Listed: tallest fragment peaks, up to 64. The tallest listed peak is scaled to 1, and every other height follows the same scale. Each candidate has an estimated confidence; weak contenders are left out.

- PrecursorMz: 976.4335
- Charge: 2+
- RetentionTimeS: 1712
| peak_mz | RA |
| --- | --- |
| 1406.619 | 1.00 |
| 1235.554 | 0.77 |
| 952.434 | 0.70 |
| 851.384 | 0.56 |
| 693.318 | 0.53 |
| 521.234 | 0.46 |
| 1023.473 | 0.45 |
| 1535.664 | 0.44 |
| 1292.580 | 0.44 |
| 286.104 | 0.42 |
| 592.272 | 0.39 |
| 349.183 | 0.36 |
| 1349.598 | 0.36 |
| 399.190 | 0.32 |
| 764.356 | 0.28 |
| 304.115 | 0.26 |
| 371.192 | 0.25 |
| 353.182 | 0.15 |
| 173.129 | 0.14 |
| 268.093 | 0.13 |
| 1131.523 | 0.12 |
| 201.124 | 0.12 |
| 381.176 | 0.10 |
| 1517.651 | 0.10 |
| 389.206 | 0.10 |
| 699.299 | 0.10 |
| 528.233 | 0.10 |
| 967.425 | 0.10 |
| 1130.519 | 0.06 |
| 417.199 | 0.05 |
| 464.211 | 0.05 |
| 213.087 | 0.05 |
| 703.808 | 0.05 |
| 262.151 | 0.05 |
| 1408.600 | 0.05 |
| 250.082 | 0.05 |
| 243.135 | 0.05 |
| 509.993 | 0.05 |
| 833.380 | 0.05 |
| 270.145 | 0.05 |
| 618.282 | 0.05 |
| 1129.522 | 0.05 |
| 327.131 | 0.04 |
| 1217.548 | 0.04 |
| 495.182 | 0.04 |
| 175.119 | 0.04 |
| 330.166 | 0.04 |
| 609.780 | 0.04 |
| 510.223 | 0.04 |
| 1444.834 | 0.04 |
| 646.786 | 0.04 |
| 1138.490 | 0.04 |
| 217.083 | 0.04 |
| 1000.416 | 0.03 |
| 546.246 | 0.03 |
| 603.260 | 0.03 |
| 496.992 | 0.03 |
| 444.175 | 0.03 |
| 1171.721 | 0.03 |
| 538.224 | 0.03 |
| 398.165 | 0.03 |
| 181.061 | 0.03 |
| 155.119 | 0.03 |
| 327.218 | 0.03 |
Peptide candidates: {"ESSIEGGGPDATSATAGDSSR": "99%"}
Formula: C75H122N24O37; Calculated mass: 1950.8403 Da; Protein match: Protein FAM43A (FAM43A, Q8N2R8)
Peak identities: 175.119 [y1 +R]; 262.151 [y2 +S]; 349.183 [y3 +S]; 464.211 [y4 +D]; 521.234 [y5 +G]; 592.272 [y6 +A]; 693.318 [y7 +T]; 764.356 [y8 +A]; 851.384 [y9 +S]; 952.434 [y10 +T]; 1023.473 [y11 +A]; 1138.490 [y12 +D]; 1235.554 [y13 +P]; 618.282 [y13++]; 1292.580 [y14 +G]; 646.786 [y14++]; 1349.598 [y15 +G]; 1406.619 [y16 +G]; 703.808 [y16++]; 1535.664 [y17 +E]; 217.083 [b2 +ES]; 304.115 [b3 +S]; 417.199 [b4 +I]; 546.246 [b5 +E]; 603.260 [b6 +G]; 1000.416 [b11]; 833.380 [y9-H2O]; 1217.548 [y13-H2O]; 1517.651 [y17-H2O]; 286.104 [b3-H2O]; 399.190 [b4-H2O]; 528.233 [b5-H2O]; 699.299 [b8-H2O]; 389.206 [a4]; 967.425 [prec-H2O++]; 173.129 [SI-CO internal]; 201.124 [SI internal]; 213.087 [PD internal]; 243.135 [IE internal]; 327.131 [GGPD internal]; 330.166 [SIE internal]

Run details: The material is from Homo sapiens. Fragmentation method: HCD.